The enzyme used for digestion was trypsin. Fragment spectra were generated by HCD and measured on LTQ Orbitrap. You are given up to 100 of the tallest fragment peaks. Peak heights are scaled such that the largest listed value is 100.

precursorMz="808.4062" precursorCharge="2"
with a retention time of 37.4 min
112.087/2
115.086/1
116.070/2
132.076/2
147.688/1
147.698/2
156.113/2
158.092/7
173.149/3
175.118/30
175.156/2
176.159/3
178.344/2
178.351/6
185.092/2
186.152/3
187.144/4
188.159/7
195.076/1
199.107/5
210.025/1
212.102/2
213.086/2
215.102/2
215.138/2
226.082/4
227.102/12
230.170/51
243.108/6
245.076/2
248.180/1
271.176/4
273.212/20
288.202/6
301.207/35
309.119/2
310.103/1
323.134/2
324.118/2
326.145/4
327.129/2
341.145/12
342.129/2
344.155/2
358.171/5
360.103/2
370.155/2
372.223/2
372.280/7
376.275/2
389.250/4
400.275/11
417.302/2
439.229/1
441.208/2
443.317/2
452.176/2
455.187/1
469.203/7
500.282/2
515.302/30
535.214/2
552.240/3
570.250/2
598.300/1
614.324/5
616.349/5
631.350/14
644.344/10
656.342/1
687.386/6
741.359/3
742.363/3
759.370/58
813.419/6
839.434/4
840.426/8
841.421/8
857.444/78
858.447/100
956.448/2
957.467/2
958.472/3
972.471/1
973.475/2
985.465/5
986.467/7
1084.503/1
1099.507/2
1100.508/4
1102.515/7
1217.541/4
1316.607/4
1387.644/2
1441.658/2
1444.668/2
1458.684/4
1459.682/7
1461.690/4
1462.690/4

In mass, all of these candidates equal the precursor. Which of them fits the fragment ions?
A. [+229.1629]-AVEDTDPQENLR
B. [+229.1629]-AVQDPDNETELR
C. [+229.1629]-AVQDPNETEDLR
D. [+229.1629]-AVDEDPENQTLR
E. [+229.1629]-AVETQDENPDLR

[+229.1629]-AVDEDPENQTLR, choice D.

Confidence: 99%
Identified fragments: 112.087 [imm(R-NH3)], 158.092 [y(1)-NH3], 175.118 [y(1)], 185.092 [internal-DP-CO], 187.144 [internal-TL-CO], 199.107 [internal-PE-CO], 213.086 [internal-DP], 215.102 [internal-VD], 215.138 [internal-TL], 227.102 [internal-PE], 230.170 [intact tag], 243.108 [internal-NQ], 245.076 [internal-DE], 271.176 [y(2)-NH3], 273.212 [a(1)], 288.202 [y(2)], 301.207 [b(1)], 323.134 [internal-PEN-H2O], 324.118 [internal-EDP-H2O], 326.145 [internal-NQT-H2O], 341.145 [internal-PEN], 342.129 [internal-EDP], 344.155 [internal-NQT], 360.103 [internal-DED], 372.223 [y(3)-NH3], 372.280 [a(2)], 389.250 [y(3)], 400.275 [b(2)], 469.203 [internal-PENQ], 500.282 [y(4)-NH3], 515.302 [b(3)], 570.250 [internal-PENQT], 614.324 [y(5)-NH3], 616.349 [a(4)], 631.350 [y(5)], 644.344 [b(4)], 741.359 [b(5)-H2O], 759.370 [b(5)], 839.434 [y(7)-H2O], 840.426 [y(7)-NH3], 857.444 [y(7)], 957.467 [a(7)], 972.471 [y(8)], 985.465 [b(7)], 1099.507 [b(8)]